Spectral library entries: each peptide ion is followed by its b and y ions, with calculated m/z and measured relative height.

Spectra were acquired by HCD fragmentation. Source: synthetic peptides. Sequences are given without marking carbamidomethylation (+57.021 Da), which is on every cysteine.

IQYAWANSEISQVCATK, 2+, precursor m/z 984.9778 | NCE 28
[
• 147.113 7% "y1"
• 242.150 93% "b2"
• 248.160 8% "y2"
• 319.198 12% "y3"
• 405.213 63% "b3"
• 476.250 41% "b4"
• 479.228 49% "y4"
• 578.297 23% "y5"
• 662.330 23% "b5"
• 706.355 11% "y6"
• 733.367 23% "b6"
• 747.356 10% "y13++"
• 793.387 63% "y7"
• 847.410 8% "b7"
• 864.406 15% "y15++"
• 906.471 27% "y8"
• 928.436 8% "y16++"
• 934.442 2% "b8"
• 1035.514 26% "y9"
• 1063.484 7% "b9"
• 1122.546 42% "y10"
• 1176.568 6% "b10"
• 1236.589 74% "y11"
• 1307.626 100% "y12"
• 1493.705 56% "y13"
• 1564.742 23% "y14"
• 1727.806 17% "y15"
]

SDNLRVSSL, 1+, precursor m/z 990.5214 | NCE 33
[
• 203.066 2% "b2"
• 317.109 16% "b3"
• 430.193 10% "b4"
• 561.336 3% "y5"
• 586.294 19% "b5"
• 674.420 3% "y6"
• 685.363 3% "b6"
• 772.395 3% "b7"
• 788.462 100% "y7"
• 859.427 9% "b8"
]

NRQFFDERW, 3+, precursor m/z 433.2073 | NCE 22
[
• 200.109 2% "b3++"
• 205.097 4% "y1"
• 271.151 4% "b2"
• 273.643 3% "b4++"
• 303.138 3% "y4++"
• 347.177 2% "b5++"
• 361.198 4% "y2"
• 376.672 8% "y5++"
• 399.210 36% "b3"
• 404.690 1% "b6++"
• 450.206 1% "y6++"
• 490.241 28% "y3"
• 546.278 78% "b4"
• 592.286 3% "y8++"
• 605.268 100% "y4"
• 693.347 4% "b5"
• 752.336 24% "y5"
• 808.374 1% "b6"
• 899.405 2% "y6"
]

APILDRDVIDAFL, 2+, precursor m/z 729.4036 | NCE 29
[
• 132.102 6% "y1"
• 169.097 11% "b2"
• 279.170 53% "y2"
• 282.181 8% "b3"
• 350.207 2% "y3"
• 391.214 2% "b7++"
• 395.265 3% "b4"
• 440.748 6% "b8++"
• 465.234 1% "y4"
• 497.290 5% "b9++"
• 510.292 3% "b5"
• 554.803 100% "b10++"
• 578.318 1% "y5"
• 590.322 38% "b11++"
• 663.856 3% "b12++"
• 666.393 1% "b6"
• 693.885 1% "y12++"
• 781.420 5% "b7"
• 880.489 18% "b8"
• 948.515 2% "y8"
• 993.573 24% "b9"
• 1063.542 6% "y9"
• 1108.600 46% "b10"
• 1176.626 10% "y10"
• 1179.637 95% "b11"
• 1289.710 6% "y11"
• 1326.705 13% "b12"
]

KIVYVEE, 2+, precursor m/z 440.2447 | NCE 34
[
• 148.060 100% "y1"
• 242.186 6% "b2"
• 277.103 9% "y2"
• 302.197 1% "b5++"
• 341.255 23% "b3"
• 376.171 1% "y3"
• 504.318 32% "b4"
• 539.235 1% "y4"
• 603.386 22% "b5"
• 732.429 4% "b6"
]